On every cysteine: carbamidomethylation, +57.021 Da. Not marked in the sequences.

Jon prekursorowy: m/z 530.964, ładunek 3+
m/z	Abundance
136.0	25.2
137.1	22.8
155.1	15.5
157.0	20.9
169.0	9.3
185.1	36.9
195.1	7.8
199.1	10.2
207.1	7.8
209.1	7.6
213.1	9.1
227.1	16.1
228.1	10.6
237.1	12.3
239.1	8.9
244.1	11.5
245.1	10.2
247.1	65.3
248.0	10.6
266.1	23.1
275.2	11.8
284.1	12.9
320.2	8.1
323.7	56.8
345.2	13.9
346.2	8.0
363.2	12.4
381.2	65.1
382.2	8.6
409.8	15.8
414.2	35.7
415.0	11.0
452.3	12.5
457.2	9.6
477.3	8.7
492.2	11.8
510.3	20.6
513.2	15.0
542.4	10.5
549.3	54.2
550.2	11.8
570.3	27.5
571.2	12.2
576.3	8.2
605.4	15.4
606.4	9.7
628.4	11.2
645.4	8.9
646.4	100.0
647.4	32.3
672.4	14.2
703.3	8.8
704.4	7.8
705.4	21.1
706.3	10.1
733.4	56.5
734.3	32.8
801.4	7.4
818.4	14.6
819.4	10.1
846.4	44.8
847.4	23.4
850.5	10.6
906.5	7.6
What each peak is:
m/z 646.4: y6
m/z 381.2: y3
m/z 323.7: y6++
m/z 733.4: b6
m/z 549.3: y5
m/z 846.4: b7
m/z 414.2: b3
m/z 734.3: b6 isotope
m/z 647.4: y6 isotope
m/z 570.3: b5 or b10++
m/z 136.0: immonium Y
m/z 847.4: b7 isotope
m/z 266.1: y2-H2O
m/z 705.4: a6 or y13-H2O++
m/z 155.1: y1
m/z 513.2: b4
m/z 284.1: y2
m/z 452.3: y4
m/z 363.2: y3-H2O
m/z 550.2: y5 isotope
m/z 275.2: y5++
m/z 628.4: y6-H2O
m/z 415.0: b3 isotope
m/z 645.4: b12-H2O++
m/z 382.2: y3 isotope
Proposed sequence: YLHVGYIVPPAPEK[Label:13C(6)15N(2)] [secure]
Molecular formula: C71[13C]6H115N15[15N]2O19 | Calculated monoisotopic mass: 1589.8697 Da | Bond coverage: 10 of 13 | Species: Homo sapiens | Precursor neutral mass: 1589.870 Da | Stretches of unproven order: Y1-H3, G5-Y6

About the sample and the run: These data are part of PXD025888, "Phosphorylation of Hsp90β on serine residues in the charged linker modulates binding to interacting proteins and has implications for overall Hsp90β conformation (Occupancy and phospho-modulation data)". This sample is of Homo sapiens origin. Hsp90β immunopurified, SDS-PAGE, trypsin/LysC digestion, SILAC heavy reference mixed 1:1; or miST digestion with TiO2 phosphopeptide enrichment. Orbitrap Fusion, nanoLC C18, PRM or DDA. Data acquired on Orbitrap Fusion. Expect fragment mass errors of up to 0.5 m/z.